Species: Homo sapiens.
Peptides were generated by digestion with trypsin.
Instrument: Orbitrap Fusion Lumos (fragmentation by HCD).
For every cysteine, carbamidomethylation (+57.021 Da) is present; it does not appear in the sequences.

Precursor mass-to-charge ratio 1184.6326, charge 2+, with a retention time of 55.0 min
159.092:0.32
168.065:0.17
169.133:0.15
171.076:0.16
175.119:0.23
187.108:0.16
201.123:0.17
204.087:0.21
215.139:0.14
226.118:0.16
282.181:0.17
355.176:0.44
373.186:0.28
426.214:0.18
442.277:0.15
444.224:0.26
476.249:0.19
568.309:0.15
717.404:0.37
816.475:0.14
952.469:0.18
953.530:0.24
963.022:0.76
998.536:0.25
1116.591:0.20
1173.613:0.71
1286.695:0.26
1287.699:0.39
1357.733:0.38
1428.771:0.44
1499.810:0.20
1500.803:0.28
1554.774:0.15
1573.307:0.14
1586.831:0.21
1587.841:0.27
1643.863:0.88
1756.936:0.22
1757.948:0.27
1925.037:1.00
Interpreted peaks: 175.119 y1 | 442.277 y4 | 717.404 y6 | 816.475 y7 | 953.530 y8 | 1116.591 y9 | 1173.613 y10 | 1286.695 y11 | 1357.733 y12 | 1428.771 y13 | 1499.810 y14 | 1586.831 y15 | 1643.863 y16 | 1756.936 y17 | 1925.037 y19 | 963.022 y19^2+ | 998.536 y20^2+ | 187.108 b2 | 373.186 b3 | 444.224 b4 | 355.176 b3-H2O | 426.214 b4-H2O | 282.181 PAL internal | 159.092 W immonium | 1287.699 y11 isotope | 1500.803 y14 isotope | 1587.841 y15 isotope | 1757.948 y17 isotope
Rank 1: VSWAPALGSAAALGYHVQFGPLR (near certain, 99%)
Theoretical neutral mass: 2367.2488 Da
Precursor error: +0.8 ppm
Matched intensity: 83%
Cleavages seen: 17 of 22
Protein: von Willebrand factor A domain-containing protein 1 (VWA1, Q6PCB0)